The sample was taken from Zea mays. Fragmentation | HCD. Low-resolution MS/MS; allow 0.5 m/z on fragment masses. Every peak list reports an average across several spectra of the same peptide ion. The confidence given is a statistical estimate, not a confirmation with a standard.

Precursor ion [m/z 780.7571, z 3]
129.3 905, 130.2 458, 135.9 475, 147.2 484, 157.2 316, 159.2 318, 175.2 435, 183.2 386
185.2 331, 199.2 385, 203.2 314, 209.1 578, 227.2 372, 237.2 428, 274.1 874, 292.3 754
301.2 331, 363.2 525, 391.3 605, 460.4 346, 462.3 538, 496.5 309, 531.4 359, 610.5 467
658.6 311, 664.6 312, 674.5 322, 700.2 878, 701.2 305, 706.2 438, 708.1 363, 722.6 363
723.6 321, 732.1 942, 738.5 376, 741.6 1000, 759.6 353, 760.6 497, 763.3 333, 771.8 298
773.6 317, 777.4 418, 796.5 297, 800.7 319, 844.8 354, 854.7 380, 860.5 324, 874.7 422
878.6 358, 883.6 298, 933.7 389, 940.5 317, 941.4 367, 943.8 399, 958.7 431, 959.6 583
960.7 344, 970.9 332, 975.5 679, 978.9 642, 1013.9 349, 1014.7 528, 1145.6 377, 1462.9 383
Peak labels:
741.6	y7
732.1	y14(2+)
292.3	b3
975.5	b10 or y19(2+)
391.3	b4
462.3	b5
147.2	y1
874.7	y17(2+)
777.4	b8
1462.9	y14
854.7	y8
941.4	b19(2+)
531.4	y5
878.6	b9
460.4	y4
800.7	b16(2+)
940.5	y18(2+)
Suggested sequence: GPHVAMLATPGM(+15.99)GHLIPLAELAK
Conf.: almost certain
Close rivals: n/a
Mods: oxidation on M12 | Calculated monoisotopic mass: 2339.2494 Da | Intensity explained: 31% | Bonds covered: 11 of 22